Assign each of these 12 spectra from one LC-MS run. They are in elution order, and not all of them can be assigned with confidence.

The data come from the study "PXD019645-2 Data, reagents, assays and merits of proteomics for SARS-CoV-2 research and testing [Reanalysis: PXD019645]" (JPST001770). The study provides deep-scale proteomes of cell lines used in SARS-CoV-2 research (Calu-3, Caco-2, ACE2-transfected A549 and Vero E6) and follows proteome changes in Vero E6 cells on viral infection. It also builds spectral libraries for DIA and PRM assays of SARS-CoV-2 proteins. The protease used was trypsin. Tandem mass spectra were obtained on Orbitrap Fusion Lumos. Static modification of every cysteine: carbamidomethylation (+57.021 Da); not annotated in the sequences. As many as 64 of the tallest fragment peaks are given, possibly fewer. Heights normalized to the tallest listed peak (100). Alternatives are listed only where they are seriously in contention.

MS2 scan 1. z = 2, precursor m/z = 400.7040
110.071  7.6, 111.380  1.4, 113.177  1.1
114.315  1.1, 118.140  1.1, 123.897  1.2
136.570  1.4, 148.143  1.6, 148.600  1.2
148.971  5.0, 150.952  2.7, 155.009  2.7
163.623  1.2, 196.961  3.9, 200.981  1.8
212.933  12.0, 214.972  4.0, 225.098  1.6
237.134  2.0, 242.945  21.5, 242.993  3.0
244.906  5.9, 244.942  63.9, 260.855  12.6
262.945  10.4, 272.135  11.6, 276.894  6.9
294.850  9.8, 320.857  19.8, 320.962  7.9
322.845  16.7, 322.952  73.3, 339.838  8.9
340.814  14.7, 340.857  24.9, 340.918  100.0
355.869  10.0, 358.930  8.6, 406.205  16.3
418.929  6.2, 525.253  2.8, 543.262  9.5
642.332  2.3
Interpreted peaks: 406.21 (y4); 543.26 (y5); 272.14 (y5++); 642.33 (y6); 525.25 (y5-H2O); 110.07 (imm. H)
Candidates:
- ASVHSSGR (medium)

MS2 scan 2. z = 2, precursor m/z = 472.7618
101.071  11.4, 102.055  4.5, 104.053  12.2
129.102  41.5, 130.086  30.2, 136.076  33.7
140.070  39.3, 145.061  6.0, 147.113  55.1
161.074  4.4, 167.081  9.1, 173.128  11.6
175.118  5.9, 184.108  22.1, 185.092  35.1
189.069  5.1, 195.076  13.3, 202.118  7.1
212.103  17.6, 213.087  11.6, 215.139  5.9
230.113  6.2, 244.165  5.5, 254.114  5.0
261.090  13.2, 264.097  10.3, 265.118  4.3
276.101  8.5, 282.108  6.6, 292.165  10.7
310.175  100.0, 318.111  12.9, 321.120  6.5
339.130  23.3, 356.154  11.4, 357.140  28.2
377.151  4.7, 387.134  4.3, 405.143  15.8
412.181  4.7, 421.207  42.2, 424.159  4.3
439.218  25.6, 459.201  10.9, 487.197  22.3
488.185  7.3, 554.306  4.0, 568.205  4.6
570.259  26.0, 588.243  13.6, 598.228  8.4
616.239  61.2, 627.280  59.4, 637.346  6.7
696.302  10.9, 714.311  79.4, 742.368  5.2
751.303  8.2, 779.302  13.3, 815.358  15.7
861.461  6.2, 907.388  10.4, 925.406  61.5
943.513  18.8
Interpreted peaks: -
Candidates: unknown

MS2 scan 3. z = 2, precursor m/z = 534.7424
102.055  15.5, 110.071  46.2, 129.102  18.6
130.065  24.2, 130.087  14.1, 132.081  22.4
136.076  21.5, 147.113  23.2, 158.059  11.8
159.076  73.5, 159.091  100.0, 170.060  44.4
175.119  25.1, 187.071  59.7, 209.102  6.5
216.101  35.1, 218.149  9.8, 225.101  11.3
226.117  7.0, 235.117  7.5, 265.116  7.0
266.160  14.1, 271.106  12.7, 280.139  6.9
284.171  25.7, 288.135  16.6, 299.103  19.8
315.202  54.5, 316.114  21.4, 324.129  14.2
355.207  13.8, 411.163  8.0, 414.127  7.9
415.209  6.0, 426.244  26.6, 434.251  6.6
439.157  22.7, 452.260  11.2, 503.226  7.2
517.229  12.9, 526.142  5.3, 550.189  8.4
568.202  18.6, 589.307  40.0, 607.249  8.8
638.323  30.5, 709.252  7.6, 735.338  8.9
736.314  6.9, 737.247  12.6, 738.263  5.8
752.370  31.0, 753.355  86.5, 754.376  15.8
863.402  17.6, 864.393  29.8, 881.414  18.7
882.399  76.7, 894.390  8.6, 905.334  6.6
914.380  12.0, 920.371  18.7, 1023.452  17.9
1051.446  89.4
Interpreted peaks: -
Candidates: no confident match

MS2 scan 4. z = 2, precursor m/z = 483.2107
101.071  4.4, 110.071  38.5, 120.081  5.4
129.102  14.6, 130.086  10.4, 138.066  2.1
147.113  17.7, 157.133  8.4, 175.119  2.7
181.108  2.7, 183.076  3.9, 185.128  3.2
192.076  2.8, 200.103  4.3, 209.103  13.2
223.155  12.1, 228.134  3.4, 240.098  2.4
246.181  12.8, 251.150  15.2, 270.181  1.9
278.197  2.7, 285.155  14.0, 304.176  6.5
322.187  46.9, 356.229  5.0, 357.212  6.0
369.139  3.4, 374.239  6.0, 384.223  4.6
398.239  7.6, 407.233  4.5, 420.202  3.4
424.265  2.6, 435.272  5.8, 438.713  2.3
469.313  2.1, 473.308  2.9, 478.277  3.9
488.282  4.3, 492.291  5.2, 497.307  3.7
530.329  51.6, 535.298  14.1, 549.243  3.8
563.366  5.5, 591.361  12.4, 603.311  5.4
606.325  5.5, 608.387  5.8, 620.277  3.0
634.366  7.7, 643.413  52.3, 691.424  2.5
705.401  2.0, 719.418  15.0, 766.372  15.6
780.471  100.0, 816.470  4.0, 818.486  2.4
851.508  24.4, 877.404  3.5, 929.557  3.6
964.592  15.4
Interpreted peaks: -
Candidates: unknown

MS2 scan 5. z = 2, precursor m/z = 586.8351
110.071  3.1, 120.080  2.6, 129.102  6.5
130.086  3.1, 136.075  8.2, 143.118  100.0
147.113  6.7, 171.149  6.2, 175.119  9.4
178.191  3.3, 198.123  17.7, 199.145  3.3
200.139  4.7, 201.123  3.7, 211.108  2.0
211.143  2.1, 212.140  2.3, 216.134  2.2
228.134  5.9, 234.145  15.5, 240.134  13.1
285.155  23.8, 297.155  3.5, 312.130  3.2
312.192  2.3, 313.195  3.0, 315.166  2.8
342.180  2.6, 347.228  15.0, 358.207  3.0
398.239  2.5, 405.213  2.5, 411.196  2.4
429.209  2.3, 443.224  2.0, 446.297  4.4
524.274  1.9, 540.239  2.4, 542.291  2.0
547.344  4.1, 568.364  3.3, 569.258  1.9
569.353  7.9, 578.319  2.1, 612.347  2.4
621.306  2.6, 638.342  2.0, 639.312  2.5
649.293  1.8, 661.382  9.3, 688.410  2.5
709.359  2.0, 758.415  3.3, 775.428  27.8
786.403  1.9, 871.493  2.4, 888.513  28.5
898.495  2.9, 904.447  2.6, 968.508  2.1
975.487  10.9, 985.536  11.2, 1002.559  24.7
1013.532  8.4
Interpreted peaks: -
Candidates: unknown

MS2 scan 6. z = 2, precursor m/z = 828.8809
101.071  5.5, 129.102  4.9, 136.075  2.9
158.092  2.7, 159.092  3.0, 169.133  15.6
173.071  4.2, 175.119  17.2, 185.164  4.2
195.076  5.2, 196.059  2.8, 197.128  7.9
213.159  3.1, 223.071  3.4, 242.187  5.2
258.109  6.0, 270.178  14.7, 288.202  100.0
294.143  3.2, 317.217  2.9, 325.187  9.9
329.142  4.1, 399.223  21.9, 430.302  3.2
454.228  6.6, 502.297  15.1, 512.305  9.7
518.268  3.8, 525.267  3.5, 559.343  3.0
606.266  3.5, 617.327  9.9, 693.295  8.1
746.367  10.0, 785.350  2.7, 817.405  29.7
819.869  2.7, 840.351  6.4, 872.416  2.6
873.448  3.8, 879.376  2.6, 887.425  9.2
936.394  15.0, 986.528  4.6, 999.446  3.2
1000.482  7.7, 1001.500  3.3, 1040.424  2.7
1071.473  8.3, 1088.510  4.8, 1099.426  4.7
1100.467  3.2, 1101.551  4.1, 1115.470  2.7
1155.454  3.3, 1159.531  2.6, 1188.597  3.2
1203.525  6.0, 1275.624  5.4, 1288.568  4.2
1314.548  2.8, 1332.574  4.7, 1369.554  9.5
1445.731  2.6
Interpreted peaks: -
Candidates: no confident match

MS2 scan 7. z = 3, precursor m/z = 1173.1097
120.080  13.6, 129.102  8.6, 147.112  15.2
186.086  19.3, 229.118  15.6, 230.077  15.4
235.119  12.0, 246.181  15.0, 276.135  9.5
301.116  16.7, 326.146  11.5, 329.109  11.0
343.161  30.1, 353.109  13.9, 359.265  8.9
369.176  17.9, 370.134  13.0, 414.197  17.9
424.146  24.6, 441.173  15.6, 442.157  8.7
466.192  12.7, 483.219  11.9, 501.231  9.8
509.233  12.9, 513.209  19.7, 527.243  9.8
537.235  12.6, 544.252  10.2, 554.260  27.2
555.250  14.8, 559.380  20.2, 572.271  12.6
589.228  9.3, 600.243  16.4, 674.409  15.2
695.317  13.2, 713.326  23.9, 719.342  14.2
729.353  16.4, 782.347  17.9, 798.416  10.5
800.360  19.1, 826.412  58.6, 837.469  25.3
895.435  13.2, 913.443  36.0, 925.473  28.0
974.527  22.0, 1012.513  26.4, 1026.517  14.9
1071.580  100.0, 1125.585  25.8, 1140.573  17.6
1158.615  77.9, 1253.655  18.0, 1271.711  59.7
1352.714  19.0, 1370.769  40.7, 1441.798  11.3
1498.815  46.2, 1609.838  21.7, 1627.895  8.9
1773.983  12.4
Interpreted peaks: -
Candidates: no reliable match

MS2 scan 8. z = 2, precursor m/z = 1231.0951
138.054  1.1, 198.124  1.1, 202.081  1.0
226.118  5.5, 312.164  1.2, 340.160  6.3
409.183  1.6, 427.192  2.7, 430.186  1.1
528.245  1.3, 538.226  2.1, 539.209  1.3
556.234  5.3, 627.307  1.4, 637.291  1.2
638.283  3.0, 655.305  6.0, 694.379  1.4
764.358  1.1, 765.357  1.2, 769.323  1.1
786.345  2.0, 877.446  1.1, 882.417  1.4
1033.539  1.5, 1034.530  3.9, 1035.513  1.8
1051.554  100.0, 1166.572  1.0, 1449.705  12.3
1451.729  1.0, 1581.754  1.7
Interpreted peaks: -
Candidates: not identified

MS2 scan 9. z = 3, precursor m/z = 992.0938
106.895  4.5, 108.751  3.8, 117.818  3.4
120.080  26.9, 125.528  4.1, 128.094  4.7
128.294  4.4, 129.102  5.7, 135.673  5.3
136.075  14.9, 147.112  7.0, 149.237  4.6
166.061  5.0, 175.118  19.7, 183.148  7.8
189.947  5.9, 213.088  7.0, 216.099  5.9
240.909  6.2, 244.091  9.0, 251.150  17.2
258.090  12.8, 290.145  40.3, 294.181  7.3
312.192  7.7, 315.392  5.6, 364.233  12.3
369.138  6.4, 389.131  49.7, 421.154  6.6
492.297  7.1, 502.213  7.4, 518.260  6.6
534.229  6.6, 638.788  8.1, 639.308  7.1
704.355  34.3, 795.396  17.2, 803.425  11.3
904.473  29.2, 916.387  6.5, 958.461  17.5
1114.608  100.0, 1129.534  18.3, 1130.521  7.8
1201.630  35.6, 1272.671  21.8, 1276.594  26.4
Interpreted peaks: -
Candidates: unknown

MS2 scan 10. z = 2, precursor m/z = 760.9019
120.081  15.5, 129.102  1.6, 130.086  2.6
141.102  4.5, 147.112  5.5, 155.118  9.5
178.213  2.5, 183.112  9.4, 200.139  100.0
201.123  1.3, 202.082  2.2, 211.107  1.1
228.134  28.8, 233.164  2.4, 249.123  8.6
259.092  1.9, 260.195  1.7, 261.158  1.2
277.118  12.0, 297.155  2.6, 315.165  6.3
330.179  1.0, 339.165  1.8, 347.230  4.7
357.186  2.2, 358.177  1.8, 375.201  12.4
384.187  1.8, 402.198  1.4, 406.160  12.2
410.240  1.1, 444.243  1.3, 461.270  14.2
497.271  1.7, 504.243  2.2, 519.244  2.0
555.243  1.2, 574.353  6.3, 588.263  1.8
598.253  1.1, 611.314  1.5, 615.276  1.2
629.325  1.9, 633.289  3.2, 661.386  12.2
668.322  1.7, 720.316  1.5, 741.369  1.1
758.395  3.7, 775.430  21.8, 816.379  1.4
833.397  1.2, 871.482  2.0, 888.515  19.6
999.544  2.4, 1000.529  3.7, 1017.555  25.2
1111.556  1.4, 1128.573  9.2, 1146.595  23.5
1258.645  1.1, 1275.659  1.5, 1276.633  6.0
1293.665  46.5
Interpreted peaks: -
Candidates: no reliable match

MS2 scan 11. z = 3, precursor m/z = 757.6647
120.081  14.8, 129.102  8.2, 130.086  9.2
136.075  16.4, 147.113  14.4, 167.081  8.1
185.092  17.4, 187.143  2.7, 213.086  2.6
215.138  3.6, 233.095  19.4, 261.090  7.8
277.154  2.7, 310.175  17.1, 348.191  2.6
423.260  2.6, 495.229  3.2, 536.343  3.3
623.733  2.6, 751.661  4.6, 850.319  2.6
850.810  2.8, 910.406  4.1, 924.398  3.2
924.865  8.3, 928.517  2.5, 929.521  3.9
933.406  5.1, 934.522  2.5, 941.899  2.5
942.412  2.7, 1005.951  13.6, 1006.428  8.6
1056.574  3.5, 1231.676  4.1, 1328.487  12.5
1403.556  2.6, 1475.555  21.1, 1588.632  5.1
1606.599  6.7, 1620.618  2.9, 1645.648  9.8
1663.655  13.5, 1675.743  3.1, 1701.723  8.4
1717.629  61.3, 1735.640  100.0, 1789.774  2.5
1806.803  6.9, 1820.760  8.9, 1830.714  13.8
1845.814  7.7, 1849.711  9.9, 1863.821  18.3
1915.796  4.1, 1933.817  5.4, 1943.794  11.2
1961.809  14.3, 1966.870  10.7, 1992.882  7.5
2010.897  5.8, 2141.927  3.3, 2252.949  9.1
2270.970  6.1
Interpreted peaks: -
Candidates: unassigned

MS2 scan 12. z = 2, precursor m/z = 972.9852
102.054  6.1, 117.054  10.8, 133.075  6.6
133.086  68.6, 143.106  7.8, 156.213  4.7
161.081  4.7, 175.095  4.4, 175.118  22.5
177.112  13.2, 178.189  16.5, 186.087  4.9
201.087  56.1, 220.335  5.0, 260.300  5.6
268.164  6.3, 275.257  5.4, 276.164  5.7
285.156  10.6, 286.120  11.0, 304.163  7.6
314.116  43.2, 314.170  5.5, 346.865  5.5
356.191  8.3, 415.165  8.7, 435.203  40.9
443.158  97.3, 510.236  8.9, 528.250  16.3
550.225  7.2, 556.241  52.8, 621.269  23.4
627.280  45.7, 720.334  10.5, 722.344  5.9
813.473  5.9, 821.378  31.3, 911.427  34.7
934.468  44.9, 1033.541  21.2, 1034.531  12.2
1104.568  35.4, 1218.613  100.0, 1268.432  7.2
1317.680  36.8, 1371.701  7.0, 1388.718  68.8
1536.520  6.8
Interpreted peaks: -
Candidates: not identified